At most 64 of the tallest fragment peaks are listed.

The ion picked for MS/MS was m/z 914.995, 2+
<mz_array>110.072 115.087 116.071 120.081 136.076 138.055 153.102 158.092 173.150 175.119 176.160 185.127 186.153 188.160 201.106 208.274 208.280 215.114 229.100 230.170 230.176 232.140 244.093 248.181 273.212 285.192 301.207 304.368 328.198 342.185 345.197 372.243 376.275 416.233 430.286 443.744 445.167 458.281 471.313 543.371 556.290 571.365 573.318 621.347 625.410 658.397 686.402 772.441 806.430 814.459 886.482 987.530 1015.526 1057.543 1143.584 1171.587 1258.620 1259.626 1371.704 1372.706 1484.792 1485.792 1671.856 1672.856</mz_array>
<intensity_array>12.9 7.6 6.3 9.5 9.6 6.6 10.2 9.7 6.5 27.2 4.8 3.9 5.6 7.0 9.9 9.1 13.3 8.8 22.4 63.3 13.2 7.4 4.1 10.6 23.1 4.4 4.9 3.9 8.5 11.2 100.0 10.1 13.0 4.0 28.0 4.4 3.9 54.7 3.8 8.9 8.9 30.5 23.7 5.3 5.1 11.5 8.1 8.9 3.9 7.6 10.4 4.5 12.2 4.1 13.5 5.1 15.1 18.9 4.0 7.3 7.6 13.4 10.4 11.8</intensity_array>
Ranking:
1) [TMT6plex]-DLISNNEQLPMLGR - near certain
Mods: a TMT 6/10/11-plex tag on the N-terminus
Calculated monoisotopic mass: 1827.9716 Da
Matched intensity: 70%
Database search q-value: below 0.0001
Taxon: Homo sapiens
Measured neutral mass: 1827.975 Da
Residues the ladder does not order: P10-L12
Ions assigned: {"b1": 345.197, "intact tag": 230.170, "b2": 458.281, "b3": 571.365, "a2": 430.286, "y1": 175.119, "y5": 573.318, "PM internal": 229.100, "y11 isotope": 1259.626, "y11": 1258.620, "b8": 1143.584, "y13 isotope": 1485.792, "b7": 1015.526, "b4": 658.397, "LPM internal": 342.185, "b6": 886.482, "PM-CO internal": 201.106, "y1-NH3": 158.092, "y5-NH3": 556.290, "a3": 543.371, "b5": 772.441, "y2-NH3": 215.114, "y3-NH3": 328.198, "y6": 686.402, "y13": 1484.792, "y7": 814.459, "y2": 232.140, "y10": 1171.587, "a7": 987.530, "NE internal": 244.093, "y9": 1057.543, "y12": 1371.704, "SNNE internal": 445.167}

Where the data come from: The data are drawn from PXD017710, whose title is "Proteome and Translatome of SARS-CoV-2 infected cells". Source organism: Homo sapiens. Sample conditions: run type: fraction series; material: cells; fraction: 4. The proteins were cleaved with trypsin. The spectra come from Q Exactive HF, and fragmentation was by HCD.